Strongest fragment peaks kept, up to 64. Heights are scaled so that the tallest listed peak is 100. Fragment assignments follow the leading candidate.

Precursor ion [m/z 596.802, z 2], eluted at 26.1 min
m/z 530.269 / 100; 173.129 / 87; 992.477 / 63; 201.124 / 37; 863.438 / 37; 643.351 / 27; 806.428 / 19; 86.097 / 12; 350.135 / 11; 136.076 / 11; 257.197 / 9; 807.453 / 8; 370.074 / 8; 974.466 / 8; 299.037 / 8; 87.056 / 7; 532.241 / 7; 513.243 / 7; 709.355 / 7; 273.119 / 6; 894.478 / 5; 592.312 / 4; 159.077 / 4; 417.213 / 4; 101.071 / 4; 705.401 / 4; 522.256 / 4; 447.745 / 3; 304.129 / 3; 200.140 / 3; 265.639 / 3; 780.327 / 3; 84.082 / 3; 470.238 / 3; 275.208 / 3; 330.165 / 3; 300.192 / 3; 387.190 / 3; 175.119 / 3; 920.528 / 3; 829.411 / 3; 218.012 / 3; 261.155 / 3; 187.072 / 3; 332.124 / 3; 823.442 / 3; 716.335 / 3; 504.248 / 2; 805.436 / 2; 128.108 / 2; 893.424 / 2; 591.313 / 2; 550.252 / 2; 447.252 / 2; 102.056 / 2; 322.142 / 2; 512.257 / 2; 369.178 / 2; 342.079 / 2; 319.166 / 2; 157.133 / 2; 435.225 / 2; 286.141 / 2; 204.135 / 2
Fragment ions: 175.119 y1 +R; 780.327 y7; 893.424 y8 +L; 992.477 y9 +V; 201.124 b2 +TV; 300.192 b3 +V; 716.335 y7-CH4SO; 829.411 y8-CH4SO; 974.466 y9-H2O; 173.129 a2; 86.097 immonium L/I; 87.056 immonium N; 102.056 immonium E
Putative peptide: TVVLANESM[+15.9949]GR
Match confidence: 0.85
Modified residues: oxidation on M9
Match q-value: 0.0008
Source protein: histidine kinase (SMACR_04951, A0A8S8ZZZ3)
Residues: 88-98
Protein's organism: Sordaria macrospora
Measured neutral mass: 1191.589 Da
Order taken from the database: T1-V2, A5-G10

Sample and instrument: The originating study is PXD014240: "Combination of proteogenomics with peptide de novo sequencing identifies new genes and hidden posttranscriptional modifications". Taxonomy: Sordaria macrospora. Sample details: strain: R19027 (wild type); genotype: wild type; genome: PRJNA391581; material: mycelium; time: 7 days; medium: BMM liquid medium; method: trypsin digestion, pH 8. The protease used was trypsin.